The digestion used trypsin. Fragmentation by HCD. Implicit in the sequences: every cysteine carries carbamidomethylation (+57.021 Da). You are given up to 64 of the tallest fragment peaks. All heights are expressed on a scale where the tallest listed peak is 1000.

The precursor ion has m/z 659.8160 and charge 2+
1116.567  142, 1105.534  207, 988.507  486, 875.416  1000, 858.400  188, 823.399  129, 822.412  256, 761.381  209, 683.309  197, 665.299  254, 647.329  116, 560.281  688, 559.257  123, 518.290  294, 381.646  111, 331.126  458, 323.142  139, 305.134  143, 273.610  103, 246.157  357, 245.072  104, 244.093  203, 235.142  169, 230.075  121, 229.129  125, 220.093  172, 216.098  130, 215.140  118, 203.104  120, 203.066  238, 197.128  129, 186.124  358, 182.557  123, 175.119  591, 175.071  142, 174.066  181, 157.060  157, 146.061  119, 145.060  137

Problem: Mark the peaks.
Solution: 175.12 = y1 +R, 518.29 = y4 +TLE, 647.33 = y5 +E, 761.38 = y6 +N, 875.42 = y7 +N, 988.51 = y8 +I, 1116.57 = y9 +Q, 203.07 = b2 +SD, 331.13 = b3 +Q, 858.40 = y7-17, 175.07 = a2, 197.13 = TL-18 internal, 215.14 = TL internal, 216.10 = DQ-28 internal, 244.09 = DQ internal

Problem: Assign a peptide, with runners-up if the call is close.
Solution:
1. SDQINNETLER (prob. 0.99)

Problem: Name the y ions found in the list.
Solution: y1, y4, y5, y6, y7, y8 and y9.